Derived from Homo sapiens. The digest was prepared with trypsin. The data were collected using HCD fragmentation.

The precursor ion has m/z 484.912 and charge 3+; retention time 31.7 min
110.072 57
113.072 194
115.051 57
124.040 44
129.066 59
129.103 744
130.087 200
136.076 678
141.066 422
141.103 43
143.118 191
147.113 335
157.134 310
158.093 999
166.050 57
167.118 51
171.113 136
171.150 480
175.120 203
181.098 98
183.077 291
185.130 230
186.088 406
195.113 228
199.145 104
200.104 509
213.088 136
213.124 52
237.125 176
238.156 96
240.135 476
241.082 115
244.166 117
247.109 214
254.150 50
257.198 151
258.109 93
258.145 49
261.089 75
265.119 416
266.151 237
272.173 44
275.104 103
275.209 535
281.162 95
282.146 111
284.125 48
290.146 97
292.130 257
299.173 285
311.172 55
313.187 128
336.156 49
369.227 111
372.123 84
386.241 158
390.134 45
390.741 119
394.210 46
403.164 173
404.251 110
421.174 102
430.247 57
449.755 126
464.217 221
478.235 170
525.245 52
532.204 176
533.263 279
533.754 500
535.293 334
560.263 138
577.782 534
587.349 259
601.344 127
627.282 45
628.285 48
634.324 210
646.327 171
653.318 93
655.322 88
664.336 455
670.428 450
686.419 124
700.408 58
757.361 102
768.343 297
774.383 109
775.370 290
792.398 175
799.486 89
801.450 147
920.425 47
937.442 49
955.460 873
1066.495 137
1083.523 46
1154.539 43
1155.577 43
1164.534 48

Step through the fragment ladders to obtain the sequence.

Precursor (3+) at m/z 484.912: neutral mass 1451.714 Da.

Series: y; read from: C-terminus; start: water plus a proton (19.018):
y1 147.113: +128.095 = K
y2 275.209: +128.096 = K
y3 404.251: +129.042 = E
y4 535.293: +131.042 = M
y5 664.336: +129.043 = E
y6 792.398: +128.062 = Q
y7 955.460: +163.062 = Y
y8 1083.523: +128.063 = Q
Subtracting the last y ion from MH+: 369.20 = an unassigned stretch

Reading from the N-terminal end, the b series starts at a proton (1.007):
b2 186.088: +185.081 = a gap (could be A + N, or G + Q, in either order)
b3 299.173: +113.085 = L/I

Joining the ladders at b 299.173 and y 1083.523: 71.03 = A

Together the steps give [gap 185.081]LAQYQEMEKK, with each open stretch written as its mass. Read L as L or I.

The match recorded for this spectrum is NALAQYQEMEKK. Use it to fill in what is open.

- NA: calculated 185.080, observed 185.081
Peptide mass: 1451.708 Da (calculated).

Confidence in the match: 0.99
Fragment ions: 129.103 is y1-H2O, 130.087 is y1-NH3, 136.076 is Y immonium, 147.113 is y1, 157.134 is internal AL-CO, 158.093 is a2, 185.130 is internal AL, 186.088 is b2, 200.104 is internal AQ, 240.135 is internal EK-H2O, 257.198 is y2-H2O, 258.109 is internal QE, 258.145 is internal EK, 275.209 is y2, 281.162 is b3-H2O, 282.146 is b3-NH3, 292.130 is internal QY, 299.173 is b3, 313.187 is internal LAQ, 372.123 is internal EME-H2O, 386.241 is y3-H2O, 390.134 is internal EME, 403.164 is internal YQE-H2O, 404.251 is y3, 421.174 is internal YQE, 478.235 is y7++, 533.263 is y8-H2O++, 533.754 is y8-NH3++, 535.293 is y4, 577.782 is y9++, 634.324 is y10++, 646.327 is y5-H2O, 664.336 is y5, 774.383 is y6-H2O, 775.370 is y6-NH3, 792.398 is y6, 937.442 is y7-H2O, 955.460 is y7, 1066.495 is y8-NH3, 1083.523 is y8